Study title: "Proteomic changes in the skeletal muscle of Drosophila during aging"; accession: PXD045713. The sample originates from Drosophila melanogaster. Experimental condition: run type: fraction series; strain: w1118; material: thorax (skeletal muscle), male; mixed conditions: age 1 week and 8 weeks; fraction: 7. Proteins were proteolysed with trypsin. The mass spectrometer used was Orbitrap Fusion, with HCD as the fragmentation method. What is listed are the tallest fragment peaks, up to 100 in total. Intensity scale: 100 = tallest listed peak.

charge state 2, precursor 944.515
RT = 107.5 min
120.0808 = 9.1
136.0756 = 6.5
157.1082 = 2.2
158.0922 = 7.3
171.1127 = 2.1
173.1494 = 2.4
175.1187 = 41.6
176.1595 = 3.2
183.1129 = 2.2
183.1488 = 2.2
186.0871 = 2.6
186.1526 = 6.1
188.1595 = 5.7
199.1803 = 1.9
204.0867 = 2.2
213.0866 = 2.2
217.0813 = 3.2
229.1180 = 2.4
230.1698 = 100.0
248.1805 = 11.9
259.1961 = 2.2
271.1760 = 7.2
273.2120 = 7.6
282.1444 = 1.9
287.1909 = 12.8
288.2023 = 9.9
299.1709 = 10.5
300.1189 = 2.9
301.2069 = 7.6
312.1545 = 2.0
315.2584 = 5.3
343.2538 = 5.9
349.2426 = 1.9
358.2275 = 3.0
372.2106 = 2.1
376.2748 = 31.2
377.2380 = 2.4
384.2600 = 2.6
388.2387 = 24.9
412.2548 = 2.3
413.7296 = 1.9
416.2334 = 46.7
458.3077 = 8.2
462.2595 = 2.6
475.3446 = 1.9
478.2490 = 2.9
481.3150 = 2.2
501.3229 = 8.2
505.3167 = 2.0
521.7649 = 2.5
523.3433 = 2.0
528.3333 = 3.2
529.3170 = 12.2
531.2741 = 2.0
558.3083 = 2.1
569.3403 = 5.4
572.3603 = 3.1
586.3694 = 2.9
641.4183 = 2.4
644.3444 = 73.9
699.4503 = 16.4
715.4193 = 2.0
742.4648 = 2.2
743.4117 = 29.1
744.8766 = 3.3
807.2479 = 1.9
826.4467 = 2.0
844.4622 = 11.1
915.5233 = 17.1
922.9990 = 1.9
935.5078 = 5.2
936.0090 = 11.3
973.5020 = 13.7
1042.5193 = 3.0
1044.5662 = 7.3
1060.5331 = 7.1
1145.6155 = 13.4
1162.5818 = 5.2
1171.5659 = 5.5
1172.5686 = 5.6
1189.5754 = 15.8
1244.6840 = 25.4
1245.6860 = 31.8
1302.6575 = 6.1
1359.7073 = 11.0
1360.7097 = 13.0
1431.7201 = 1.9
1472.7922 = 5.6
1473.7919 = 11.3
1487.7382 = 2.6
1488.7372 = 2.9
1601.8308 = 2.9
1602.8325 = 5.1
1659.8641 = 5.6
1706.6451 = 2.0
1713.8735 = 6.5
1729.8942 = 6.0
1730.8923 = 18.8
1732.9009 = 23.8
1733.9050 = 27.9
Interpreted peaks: 157.1082 y1-H2O+; 158.0922 y1-NH3+; 171.1127 internal GL; 175.1187 y1+; 186.0871 internal QG; 217.0813 internal ES; 229.1180 internal ID; 230.1698 tag ion; 259.1961 a1+; 271.1760 y2-NH3+; 287.1909 b1+; 288.2023 y2+; 299.1709 internal LQG; 384.2600 y3-NH3+; 388.2387 a2+; 412.2548 internal LQGL; 416.2334 b2+; 458.3077 y4+; 501.3229 a3+; 529.3170 b3+; 569.3403 y5-NH3+; 586.3694 y5+; 644.3444 b4+; 699.4503 y6+; 715.4193 a5+; 743.4117 b5+; 826.4467 b6-H2O+; 844.4622 b6+; 915.5233 y8+; 935.5078 prec-H2O++; 936.0090 prec-H2O++ 13C; 973.5020 b7+; 1042.5193 b8-H2O+; 1044.5662 y9+; 1060.5331 b8+; 1145.6155 y10+; 1171.5659 b9-H2O+; 1172.5686 b9-H2O+ 13C; 1189.5754 b9+; 1244.6840 y11+; 1245.6860 y11+ 13C; 1302.6575 b10+; 1359.7073 y12+; 1360.7097 y12+ 13C; 1472.7922 y13+; 1487.7382 b12+; 1488.7372 b12+ 13C; 1601.8308 y14+; 1602.8325 y14+ 13C
Best hit: (+229.16)-GEIDVTESELQGLLR
Reliability: 0.99
Lower-ranked matches: none
Mods: a TMT 6/10/11-plex tag on the N-terminus; Calculated mass: 1887.0152 Da; Bonds covered: 14 of 14; Order not fixed by the main ion series: none